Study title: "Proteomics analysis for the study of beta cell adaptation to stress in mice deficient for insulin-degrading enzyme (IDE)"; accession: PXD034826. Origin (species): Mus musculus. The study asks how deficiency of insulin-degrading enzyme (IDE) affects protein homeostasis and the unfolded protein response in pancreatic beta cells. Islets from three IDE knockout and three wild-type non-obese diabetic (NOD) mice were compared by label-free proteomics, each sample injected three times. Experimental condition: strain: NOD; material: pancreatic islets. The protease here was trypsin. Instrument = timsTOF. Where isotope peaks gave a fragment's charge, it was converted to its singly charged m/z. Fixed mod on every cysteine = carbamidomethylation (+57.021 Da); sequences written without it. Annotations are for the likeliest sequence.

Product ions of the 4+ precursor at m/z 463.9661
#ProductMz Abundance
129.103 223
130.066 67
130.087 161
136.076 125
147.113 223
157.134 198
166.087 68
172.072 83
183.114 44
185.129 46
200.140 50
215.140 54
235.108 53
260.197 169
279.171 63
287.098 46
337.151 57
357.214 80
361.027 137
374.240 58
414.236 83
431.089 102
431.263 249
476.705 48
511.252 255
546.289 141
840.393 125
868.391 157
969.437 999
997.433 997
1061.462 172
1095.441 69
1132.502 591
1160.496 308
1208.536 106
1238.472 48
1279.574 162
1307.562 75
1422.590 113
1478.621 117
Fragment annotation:
| m/z | ion |
|---|---|
| 147.113 | y1 +K |
| 260.197 | y2 +L |
| 374.240 | y3 +N |
| 431.263 | y4 +G |
| 546.289 | y5 +D |
| 185.129 | b2 +AL |
| 868.391 | b7 |
| 997.433 | b8 +E |
| 1160.496 | b9 +Y |
| 1307.562 | b10 +F |
| 1422.590 | b11 +D |
| 129.103 | y1-H2O |
| 130.087 | y1-NH3 |
| 357.214 | y3-NH3 |
| 414.236 | y4-NH3 |
| 157.134 | a2 |
| 840.393 | a7 |
| 969.437 | a8 |
| 1132.502 | a9 |
| 1279.574 | a10 |
| 172.072 | internal-GN |
| 287.098 | internal-DGN |
| 136.076 | imm Y |
Peptide: ALEQFLQEYFDGNLK and a calcium ion in place of two protons (+37.947 Da), position not fixed by the fragments (confidence 0.90)
Protein's organism: Mus musculus | Precursor neutral mass: 1851.835 Da